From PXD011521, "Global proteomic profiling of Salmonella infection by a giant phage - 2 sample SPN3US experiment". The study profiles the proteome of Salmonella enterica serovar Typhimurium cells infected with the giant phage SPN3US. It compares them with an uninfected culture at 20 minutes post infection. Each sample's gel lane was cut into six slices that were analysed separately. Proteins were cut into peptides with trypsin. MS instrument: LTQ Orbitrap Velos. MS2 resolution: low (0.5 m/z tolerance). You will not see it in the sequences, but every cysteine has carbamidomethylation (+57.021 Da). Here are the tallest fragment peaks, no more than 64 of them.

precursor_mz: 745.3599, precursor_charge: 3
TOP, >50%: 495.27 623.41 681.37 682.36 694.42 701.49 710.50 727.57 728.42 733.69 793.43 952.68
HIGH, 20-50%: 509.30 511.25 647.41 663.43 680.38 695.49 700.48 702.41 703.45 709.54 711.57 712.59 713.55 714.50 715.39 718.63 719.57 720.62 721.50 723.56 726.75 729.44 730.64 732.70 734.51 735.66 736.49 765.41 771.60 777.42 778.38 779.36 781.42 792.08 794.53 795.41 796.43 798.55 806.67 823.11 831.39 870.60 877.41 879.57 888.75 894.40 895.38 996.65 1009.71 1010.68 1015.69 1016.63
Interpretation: (ac)-NSDFFGLVDGLSFGIQYQGK [0.30]
Labelled peaks:
495.27 → y4
623.41 → y5
736.49 → y6
793.43 → y7
794.53 → y7 isotope
806.67 → b15^2
870.60 → b16^2